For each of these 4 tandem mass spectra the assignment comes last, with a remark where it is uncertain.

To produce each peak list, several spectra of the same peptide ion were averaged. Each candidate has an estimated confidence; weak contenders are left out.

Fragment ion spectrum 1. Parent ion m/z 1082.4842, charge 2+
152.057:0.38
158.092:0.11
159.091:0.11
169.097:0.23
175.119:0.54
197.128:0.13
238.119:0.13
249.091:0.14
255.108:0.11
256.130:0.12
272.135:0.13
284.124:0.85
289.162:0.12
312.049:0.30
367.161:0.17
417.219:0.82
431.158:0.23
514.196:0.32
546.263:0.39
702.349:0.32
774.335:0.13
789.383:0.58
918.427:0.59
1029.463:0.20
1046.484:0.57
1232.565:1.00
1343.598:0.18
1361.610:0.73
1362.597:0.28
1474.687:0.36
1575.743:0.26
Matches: {"ASPADM[Oxidation]TLEWQESGVEGANR": "very high"}
Calculated mass: 2162.9539 Da
From protein: Leucine--tRNA ligase (leuS, P07813)
Protein's organism: Escherichia coli
Residues the ladder does not order: A1-P3, A4-M6, G14-V15, G17-A18
Explained peaks:
158.092 → y_1-NH3
159.091 → immonium W
169.097 → int. PA
175.119 → y_1
238.119 → b_3-H2O
249.091 → int. M[Oxidation]T
256.130 → b_3
272.135 → y_2-NH3
284.124 → int. PAD
289.162 → y_2
417.219 → y_4
431.158 → int. PADM[Oxidation]
546.263 → y_5
702.349 → y_7
789.383 → y_8
918.427 → y_9
1029.463 → y_10-NH3
1046.484 → y_10
1232.565 → y_11
1343.598 → y_12-H2O
1361.610 → y_12
1362.597 → y_12 13C
1474.687 → y_13
1575.743 → y_14

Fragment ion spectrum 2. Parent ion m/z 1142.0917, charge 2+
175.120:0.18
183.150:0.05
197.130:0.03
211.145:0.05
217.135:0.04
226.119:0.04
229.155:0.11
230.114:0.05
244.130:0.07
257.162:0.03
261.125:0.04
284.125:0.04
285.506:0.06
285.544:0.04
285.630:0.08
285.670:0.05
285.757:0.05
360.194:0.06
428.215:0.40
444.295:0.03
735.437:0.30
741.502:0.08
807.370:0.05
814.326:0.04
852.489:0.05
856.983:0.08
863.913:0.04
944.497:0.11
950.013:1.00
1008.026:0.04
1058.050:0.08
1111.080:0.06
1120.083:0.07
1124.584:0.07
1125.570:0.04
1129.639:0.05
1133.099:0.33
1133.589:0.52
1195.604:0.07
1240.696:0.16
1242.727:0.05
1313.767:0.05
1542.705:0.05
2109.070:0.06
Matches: {"APTDGEQDRALMQEALLAVVR": "very high"}
Calculated mass: 2282.1689 Da
From protein: Leucine--tRNA ligase (leuS, P07813)
Protein's organism: Escherichia coli
Residues the ladder does not order: A1-P2, T3-D4, G5-E6, Q7-D8, M12-E14, A18-V20
Explained peaks:
175.120 → y_1
257.162 → y_2-NH3
444.295 → y_4
735.437 → y_13++
741.502 → y_7
807.370 → b_15++
814.326 → b_8
856.983 → y_15++
863.913 → b_16++
950.013 → y_17++
1058.050 → y_19++
1129.639 → y_10
1133.099 → precursor-H2O++
1133.589 → precursor-NH3++
1242.727 → y_11
1313.767 → y_12
1542.705 → b_14
2109.070 → b_20

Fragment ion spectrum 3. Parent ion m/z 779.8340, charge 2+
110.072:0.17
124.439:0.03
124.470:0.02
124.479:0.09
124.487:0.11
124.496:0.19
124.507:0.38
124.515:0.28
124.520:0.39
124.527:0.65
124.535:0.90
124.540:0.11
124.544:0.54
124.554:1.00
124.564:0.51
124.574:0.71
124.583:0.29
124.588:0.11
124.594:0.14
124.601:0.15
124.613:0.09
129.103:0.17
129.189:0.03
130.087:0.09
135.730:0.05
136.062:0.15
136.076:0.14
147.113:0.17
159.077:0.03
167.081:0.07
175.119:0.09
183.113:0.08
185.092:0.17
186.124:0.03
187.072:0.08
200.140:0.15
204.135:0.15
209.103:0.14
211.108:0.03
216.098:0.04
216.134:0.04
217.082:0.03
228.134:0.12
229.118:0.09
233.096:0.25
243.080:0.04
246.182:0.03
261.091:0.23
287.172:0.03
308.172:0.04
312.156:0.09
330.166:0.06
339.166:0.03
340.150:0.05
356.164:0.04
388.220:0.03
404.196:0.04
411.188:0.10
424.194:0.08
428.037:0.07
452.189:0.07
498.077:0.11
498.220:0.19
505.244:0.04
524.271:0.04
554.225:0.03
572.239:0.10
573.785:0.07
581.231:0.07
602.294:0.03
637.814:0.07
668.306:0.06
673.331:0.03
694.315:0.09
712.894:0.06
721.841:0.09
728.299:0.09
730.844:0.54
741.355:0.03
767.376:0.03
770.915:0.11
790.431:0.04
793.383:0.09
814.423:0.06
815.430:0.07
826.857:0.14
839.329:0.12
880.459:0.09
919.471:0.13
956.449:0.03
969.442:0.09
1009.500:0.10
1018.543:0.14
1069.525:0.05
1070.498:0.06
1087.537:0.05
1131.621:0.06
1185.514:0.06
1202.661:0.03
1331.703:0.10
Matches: {"DAAGHELVYT[Phospho]GMSK": "low", "DAAGHELVYTGMS[Phospho]K": "low"}
These differ only in where the modification sits.
From protein: Leucine--tRNA ligase (leuS, P07813)
Protein's organism: Escherichia coli
Explained peaks (top candidate):
110.072 → immonium H
129.103 → y_1-H2O
130.087 → y_1-NH3
136.076 → immonium Y
147.113 → y_1
159.077 → a_2
187.072 → b_2
216.134 → y_2-H2O
404.196 → y_4-H2O
424.194 → a_5
452.189 → b_5
505.244 → y_5-H3PO4
573.785 → y_10-H3PO4++
581.231 → b_6
602.294 → y_11-H3PO4++
637.814 → y_12-H3PO4++
668.306 → y_6-H3PO4
673.331 → y_13-H3PO4++
694.315 → b_7
730.844 → precursor-H3PO4++
767.376 → y_7-H3PO4
793.383 → b_8
880.459 → y_8-H3PO4
956.449 → b_9
1009.500 → y_9-H3PO4

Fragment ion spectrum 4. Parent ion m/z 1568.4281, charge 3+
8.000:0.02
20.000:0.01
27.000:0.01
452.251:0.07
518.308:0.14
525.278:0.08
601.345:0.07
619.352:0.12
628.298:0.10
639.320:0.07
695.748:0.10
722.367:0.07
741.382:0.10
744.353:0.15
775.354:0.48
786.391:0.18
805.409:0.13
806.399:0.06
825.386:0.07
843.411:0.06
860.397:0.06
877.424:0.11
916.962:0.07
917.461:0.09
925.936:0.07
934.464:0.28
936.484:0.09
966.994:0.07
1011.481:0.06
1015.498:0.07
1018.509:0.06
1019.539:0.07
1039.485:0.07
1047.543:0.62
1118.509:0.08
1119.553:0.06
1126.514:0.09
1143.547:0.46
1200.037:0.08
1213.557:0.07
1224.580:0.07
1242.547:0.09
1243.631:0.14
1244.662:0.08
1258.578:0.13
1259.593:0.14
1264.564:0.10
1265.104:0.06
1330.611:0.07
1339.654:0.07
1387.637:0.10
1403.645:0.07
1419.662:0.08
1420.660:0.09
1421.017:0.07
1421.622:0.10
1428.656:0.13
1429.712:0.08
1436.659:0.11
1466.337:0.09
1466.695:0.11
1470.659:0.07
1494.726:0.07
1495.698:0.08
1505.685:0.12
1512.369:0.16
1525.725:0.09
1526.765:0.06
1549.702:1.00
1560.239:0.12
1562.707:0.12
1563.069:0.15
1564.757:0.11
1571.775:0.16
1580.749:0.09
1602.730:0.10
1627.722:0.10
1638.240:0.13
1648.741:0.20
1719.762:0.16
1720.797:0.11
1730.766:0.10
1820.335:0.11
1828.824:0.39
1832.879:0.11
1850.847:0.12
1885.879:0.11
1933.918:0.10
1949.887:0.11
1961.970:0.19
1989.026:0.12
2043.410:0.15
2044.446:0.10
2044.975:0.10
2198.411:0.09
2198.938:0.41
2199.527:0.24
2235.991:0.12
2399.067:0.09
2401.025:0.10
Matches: {"AVHPLTGEEIPVWAANFVLMEYGTGAVMAVPGHDQRDYEFASK": "very high"}
Calculated mass: 4702.2625 Da
From protein: Leucine--tRNA ligase (leuS, P07813)
Protein's organism: Escherichia coli
Residues the ladder does not order: A1-L5, G7-E8, P11-V12, V18-M20, G23-T24, G25-A26, P31-H33, R36-D37, Y38-E39, F40-K43
Explained peaks:
452.251 → y_4
518.308 → b_5
525.278 → int. PVWAA
601.345 → b_6-H2O
619.352 → b_6
639.320 → int. PVWAAN
744.353 → y_6
775.354 → y_13++
786.391 → b_15++
805.409 → b_8
806.399 → b_8 13C
843.411 → b_16++
860.397 → y_15++
916.962 → b_17++
917.461 → b_17++ 13C
925.936 → y_16++
934.464 → b_9
1015.498 → y_8
1019.539 → a_10
1039.485 → y_19++
1047.543 → b_10
1118.509 → y_21++
1126.514 → y_9-NH3
1143.547 → y_9
1200.037 → y_22++
1243.631 → b_12
1258.578 → y_10
1259.593 → y_10 13C
1264.564 → y_23++
1429.712 → b_13
1549.702 → y_13
1562.707 → precursor-NH3+++
1571.775 → b_15
1648.741 → y_14
1719.762 → y_15
1730.766 → y_31++
1820.335 → y_33-NH3++
1828.824 → y_33++
1832.879 → b_17
1850.847 → y_16
1949.887 → y_17
2235.991 → y_21
2399.067 → y_22

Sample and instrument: The sample comes from Escherichia coli. MS/MS fragmentation: HCD.